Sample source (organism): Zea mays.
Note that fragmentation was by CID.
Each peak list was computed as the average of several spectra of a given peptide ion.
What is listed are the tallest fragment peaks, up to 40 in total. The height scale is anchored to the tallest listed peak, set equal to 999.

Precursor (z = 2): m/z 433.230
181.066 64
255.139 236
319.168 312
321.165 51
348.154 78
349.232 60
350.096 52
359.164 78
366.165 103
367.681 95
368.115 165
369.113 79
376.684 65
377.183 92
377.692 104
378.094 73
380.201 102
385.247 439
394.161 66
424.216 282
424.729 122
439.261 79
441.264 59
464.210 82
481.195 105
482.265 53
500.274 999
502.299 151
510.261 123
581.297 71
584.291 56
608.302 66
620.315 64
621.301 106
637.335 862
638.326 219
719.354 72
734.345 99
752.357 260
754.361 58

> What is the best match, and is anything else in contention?
LDHDLPR (confidence 98%)

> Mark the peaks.
y4 at 500.274, y5 at 637.335, y3 at 385.247, y5^2+ at 319.168, precursor-H2O^2+ at 424.216, y6 at 752.357, y2-NH3 at 255.139, int. DHD at 368.115, b4 at 481.195, b3 at 366.165, y6-H2O at 734.345, y6-H2O^2+ at 367.681, int. DHD 13C at 369.113, b3-H2O at 348.154, y6^2+ at 376.684, y5-NH3 at 620.315, y4-H2O at 482.265

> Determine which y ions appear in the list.
y3, y4, y5 and y6.

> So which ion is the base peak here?
m/z 500.274 is identified as y4, representing the last 4 residues (DLPR), charge 1+.

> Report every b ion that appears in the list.
b3 and b4.

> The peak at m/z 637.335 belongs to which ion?
Assignment for m/z 637.335: y5, i.e. the last 5 residues (HDLPR), charge 1+.